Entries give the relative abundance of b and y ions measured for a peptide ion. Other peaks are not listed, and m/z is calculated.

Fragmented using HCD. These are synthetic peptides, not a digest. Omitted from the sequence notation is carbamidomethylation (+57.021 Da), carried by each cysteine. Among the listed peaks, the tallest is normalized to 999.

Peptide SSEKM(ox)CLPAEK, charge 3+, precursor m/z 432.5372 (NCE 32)
147.1128 233 y1
175.0713 149 b2
222.6263 87 y4++
276.1554 222 y2
290.1258 14 b5++
304.1139 13 b3
347.1925 210 y3
370.1411 15 b6++
432.2089 62 b4
432.7013 14 y7++
444.2453 999 y4
496.7488 55 y8++
557.3293 41 y5
579.2443 117 b5
604.7861 55 y10++
717.3600 73 y6
739.2750 145 b6
852.3590 10 b7
864.3954 51 y7
992.4904 14 y8

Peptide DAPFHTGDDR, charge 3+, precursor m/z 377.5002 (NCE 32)
175.1190 413 y1
187.0713 205 b2
282.1246 17 y5++
290.1459 999 y2
350.6541 508 y6++
405.1729 70 y3
424.1883 144 y7++
462.1943 348 y4
472.7147 86 y8++
563.2420 848 y5
700.3009 386 y6
847.3693 134 y7

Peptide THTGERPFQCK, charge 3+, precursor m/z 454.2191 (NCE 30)
147.1128 180 y1
239.1139 518 b2
307.1435 171 y2
340.1616 38 b3
340.1653 38 y5++
511.2478 225 y8++
527.7569 25 b9++
561.7717 999 y9++
607.7722 37 b10++
630.3011 84 y10++
679.3232 92 y5

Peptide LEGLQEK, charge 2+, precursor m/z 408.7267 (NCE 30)
147.1128 50 y1
243.1339 232 b2
259.1526 4 y4++
276.1554 159 y2
300.1554 46 b3
404.2140 94 y3
517.2980 53 y4
574.3195 999 y5
703.3621 594 y6

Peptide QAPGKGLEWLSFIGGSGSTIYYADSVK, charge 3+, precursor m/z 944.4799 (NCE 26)
147.1128 203 y1
200.1030 418 b2
333.2133 110 y3
448.2402 87 y4
519.2773 215 y5
530.2715 63 y9++
584.3115 202 b11++
657.8457 175 b12++
682.3406 317 y6
759.3777 180 y15++
845.4039 528 y7
876.4280 127 y17++
958.4880 263 y8
967.4996 104 b9
1059.5356 184 y9
1146.5677 132 y10
1203.5892 329 y11
1290.6212 176 y12
1347.6427 283 y13
1404.6642 999 y14
1517.7482 158 y15

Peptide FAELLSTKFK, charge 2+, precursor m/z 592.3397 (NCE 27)
147.1128 141 y1
219.1128 999 b2
294.1812 174 y2
348.1554 886 b3
362.2236 12 y6++
418.7657 49 y7++
422.2762 75 y3
461.2395 404 b4
483.2870 465 y8++
518.8055 436 y9++
523.3239 165 y4
574.3235 182 b5
610.3559 985 y5
661.3555 23 b6
723.4399 968 y6
762.4033 11 b7
836.5240 607 y7
890.4982 33 b8
965.5666 796 y8
1036.6038 175 y9
1037.5667 155 b9

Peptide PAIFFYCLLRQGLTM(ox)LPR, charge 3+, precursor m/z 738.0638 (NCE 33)
169.0972 999 b2
175.1190 26 y1
272.1717 44 y2
282.1812 340 b3
317.1731 6 y5++
385.2558 16 y3
429.2496 79 b4
532.2912 7 y4
544.3057 32 y9++
576.3181 28 b5
600.8477 23 y10++
633.3389 17 y5
641.3443 10 b10++
657.3897 31 y11++
737.4051 95 y12++
803.4444 15 y7
818.9367 237 y13++
892.4709 398 y14++
931.5030 28 y8
966.0051 613 y15++
1022.5472 354 y16++
1058.0657 237 y17++